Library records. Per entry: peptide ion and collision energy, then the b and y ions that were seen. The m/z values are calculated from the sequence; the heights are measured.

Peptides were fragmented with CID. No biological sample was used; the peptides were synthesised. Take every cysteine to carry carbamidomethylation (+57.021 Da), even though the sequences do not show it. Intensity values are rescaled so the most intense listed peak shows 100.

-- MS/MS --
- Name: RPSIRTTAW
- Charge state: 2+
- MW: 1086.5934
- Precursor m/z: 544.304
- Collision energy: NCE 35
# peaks
[442.259, 100] b8^2+ / [931.500, 65] y8 / [205.097, 34] y1 / [356.217, 25] b6^2+
[466.253, 22] y8^2+ / [305.693, 21] b5^2+ / [276.134, 19] y2 / [406.741, 19] b7^2+
[883.511, 15] b8 / [454.277, 13] b4 / [834.447, 12] y7 / [341.193, 10] b3
[634.331, 9] y5 / [254.161, 8] b2 / [478.230, 8] y4 / [747.415, 8] y6
[417.727, 7] y7^2+ / [374.211, 5] y6^2+ / [812.474, 4] b7 / [377.182, 4] y3
[711.426, 3] b6 / [610.378, 2] b5

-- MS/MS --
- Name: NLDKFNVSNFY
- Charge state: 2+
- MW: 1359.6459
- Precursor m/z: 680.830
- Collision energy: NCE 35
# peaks
[590.293, 100] b10^2+ / [831.436, 67] b7 / [530.225, 32] y4 / [1032.511, 28] b9
[329.150, 23] y2 / [1133.526, 18] y9 / [918.468, 11] b8 / [732.367, 10] b6
[516.759, 10] b9^2+ / [629.293, 9] y5 / [618.325, 6] b5 / [228.134, 6] b2
[1179.579, 5] b10 / [743.336, 5] y6 / [890.404, 5] y7 / [471.256, 4] b4
[1018.499, 4] y8 / [443.193, 4] y3 / [623.809, 3] y10^2+ / [343.161, 2] b3
[567.267, 1] y9^2+ / [416.222, 1] b7^2+ / [459.738, 1] b8^2+ / [509.753, 1] y8^2+
[1246.610, 1] y10

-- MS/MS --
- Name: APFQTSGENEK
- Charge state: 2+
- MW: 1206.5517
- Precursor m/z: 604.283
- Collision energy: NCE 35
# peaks
[568.765, 100] y10^2+ / [764.342, 85] y7 / [663.294, 42] y6 / [1039.469, 37] y9
[892.401, 30] y8 / [576.262, 20] y5 / [444.224, 16] b4 / [520.238, 14] y9^2+
[390.198, 12] y3 / [276.155, 11] y2 / [545.272, 10] b5 / [1061.453, 9] b10
[818.368, 8] b8 / [316.166, 7] b3 / [932.411, 5] b9 / [519.241, 3] y4
[632.304, 3] b6 / [446.704, 1] y8^2+ / [689.325, 1] b7 / [1136.522, 1] y10
[288.635, 1] y5^2+ / [382.675, 1] y7^2+ / [332.151, 1] y6^2+ / [169.097, 1] b2

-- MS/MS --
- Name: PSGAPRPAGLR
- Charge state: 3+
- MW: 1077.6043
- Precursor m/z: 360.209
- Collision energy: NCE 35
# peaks
[491.283, 100] y10^2+ / [447.767, 69] y9^2+ / [383.738, 10] y7^2+ / [185.092, 4] b2
[416.262, 4] y4 / [283.656, 3] b6^2+ / [419.256, 3] y8^2+ / [513.314, 3] y5
[175.119, 2] y1 / [313.151, 2] b4 / [345.224, 2] y3 / [242.114, 1] b3
[452.754, 1] b10^2+ / [257.161, 1] y5^2+ / [410.203, 1] b5 / [335.211, 1] y6^2+
[396.212, 1] b9^2+ / [367.701, 1] b8^2+ / [173.116, 1] y3^2+ / [566.305, 1] b6
[791.416, 1] b9 / [663.357, 1] b7 / [734.394, 1] b8 / [766.468, 1] y7
[837.505, 1] y8 / [669.415, 1] y6 / [904.500, 1] b10